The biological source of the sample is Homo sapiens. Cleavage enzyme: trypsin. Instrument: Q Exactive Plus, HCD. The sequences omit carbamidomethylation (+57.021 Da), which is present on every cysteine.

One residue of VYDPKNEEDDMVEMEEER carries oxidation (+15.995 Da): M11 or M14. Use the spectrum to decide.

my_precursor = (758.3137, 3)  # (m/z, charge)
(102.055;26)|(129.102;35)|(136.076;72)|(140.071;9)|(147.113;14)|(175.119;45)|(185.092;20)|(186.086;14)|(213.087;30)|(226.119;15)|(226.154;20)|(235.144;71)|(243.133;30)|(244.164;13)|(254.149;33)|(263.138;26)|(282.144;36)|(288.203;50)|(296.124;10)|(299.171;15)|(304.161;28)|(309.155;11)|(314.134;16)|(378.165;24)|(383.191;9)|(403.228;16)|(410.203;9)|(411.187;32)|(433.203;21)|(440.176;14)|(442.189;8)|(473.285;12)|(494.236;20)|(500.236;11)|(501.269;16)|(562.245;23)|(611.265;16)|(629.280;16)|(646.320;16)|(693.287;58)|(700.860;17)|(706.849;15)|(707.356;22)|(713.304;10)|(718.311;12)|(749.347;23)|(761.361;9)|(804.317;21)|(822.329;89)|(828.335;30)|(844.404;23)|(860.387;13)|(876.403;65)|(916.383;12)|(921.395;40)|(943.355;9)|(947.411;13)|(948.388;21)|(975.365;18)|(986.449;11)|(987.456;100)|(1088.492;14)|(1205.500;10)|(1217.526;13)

Result: site M11, VYDPKNEEDDM[Oxidation]VEMEEER. The signal assigned to y5 at 693.287, y6 at 822.329 and y7 at 921.395 is compatible with M11 and not with M14.

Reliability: confident
Fragment annotation:
ion	m/z
y1	175.119
y2	304.161
y3	433.203
y4	562.245
y5	693.287
y6	822.329
y7	921.395
y15++	948.388
b2	263.138
b3	378.165
b10	1205.500
y6-H2O	804.317
y15-CH4SO++	916.383
a2	235.144
internal PKNEED	713.304
immonium E	102.055
immonium Y	136.076